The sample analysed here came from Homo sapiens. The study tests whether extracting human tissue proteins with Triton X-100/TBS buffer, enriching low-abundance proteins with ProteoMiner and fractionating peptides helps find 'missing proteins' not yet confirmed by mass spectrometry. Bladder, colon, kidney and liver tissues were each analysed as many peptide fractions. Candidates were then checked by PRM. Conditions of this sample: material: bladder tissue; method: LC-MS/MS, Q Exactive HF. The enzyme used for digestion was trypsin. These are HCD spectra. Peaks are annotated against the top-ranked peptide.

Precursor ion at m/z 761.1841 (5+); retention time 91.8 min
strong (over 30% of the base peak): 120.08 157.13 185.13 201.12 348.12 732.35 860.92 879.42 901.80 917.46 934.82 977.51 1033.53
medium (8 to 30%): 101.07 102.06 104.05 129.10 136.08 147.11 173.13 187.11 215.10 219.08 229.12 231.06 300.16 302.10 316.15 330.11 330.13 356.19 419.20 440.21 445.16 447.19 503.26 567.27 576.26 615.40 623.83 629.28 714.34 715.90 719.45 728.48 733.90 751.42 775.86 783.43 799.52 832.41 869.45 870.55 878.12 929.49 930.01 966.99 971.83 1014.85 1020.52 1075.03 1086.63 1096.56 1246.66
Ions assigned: 147.11 is y1 +K, 615.40 is y5, 728.48 is y6 +L, 799.52 is y7 +A, 870.55 is y8 +A, 1086.63 is y10 +SE, 1246.66 is y11 +C[+57.0215], 623.83 is y11^2, 715.90 is y13^2 +AL, 751.42 is y14^2 +A, 929.49 is y18^2, 878.12 is y25^3, 901.80 is y26^3 +A, 934.82 is y27^3 +V, 977.51 is y28^3 +Q, 1020.52 is y29^3 +E, 1096.56 is y31^3 +DL, 185.13 is b2 +LA, 300.16 is b3 +D, 629.28 is b6 +DVD, 129.10 is y1-H2O, 157.13 is a2, 302.10 is int(ADD), 330.13 is int(DDV), 445.16 is int(DDVD), 101.07 is imm. Q, 102.06 is imm. E
Possible sequences:
1. LADDVDLEQVANETHGHVGADLAALC[+57.0215]SEAALQAIRK isolated at M+1 (prob. 90%)
Mods: carbamidomethylation on C26 | Theoretical neutral mass: 3799.8799 Da | Share of listed intensity explained: 42% | From protein: Transitional endoplasmic reticulum ATPase (VCP, P55072) | Residues: 390-425 | Taxon: Homo sapiens | Observed mass: 3800.884 Da (M+1 peak) | Stretches of unproven order: L1-A2, D4-V5, N12-V18, G19-L22, A24-L25, S27-E28, Q32-R35